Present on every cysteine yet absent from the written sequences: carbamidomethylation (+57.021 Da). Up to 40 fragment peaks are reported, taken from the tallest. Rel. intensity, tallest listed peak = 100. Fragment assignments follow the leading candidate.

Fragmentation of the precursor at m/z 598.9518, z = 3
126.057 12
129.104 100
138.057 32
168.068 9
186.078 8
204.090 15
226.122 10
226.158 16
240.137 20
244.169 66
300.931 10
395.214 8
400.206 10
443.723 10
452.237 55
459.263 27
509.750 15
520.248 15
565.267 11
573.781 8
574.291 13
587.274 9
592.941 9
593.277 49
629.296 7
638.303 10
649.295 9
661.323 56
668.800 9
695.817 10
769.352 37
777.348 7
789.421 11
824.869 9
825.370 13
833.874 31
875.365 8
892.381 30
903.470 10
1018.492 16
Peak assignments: 244.169 [y2], 459.263 [y4], 574.291 [y5], 661.323 [y6], 789.421 [y7], 395.214 [y7^2], 903.470 [y8], 452.237 [y8^2], 1018.492 [y9], 509.750 [y9^2], 573.781 [y10^2], 638.303 [y11^2], 695.817 [y12^2], 769.352 [y13^2], 833.874 [y14^2], 520.248 [b4], 649.295 [b5], 777.348 [b6], 892.381 [b7], 668.800 [b11^2], 824.869 [b14^2], 129.104 [y1-H2O], 226.158 [y2-H2O], 443.723 [y8-NH3^2], 565.267 [y10-NH3^2], 629.296 [y11-H2O^2], 240.137 [b2-H2O], 593.277 [precursor-NH3^3], 226.122 [QP internal], 825.370 [b14^2 M+1]
Proposed sequence: KEFDEQN[+0.9840]NKSDSQPK (99%)
Chemical formula: C74H115N21O31
Matched intensity: 85%
Bond coverage: 13 of 14
From protein: Stress response regulator gls24 homolog (CKN69_00100, A0A7Z8G6Y4)
Protein positions: 133-147

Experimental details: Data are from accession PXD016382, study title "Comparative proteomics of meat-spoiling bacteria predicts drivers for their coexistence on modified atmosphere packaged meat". Sample details: material: bacterial cells; medium: meat simulation medium; time: exponential growth phase. The proteins were cleaved with trypsin. Instrument: Q Exactive HF-X (fragmentation by HCD).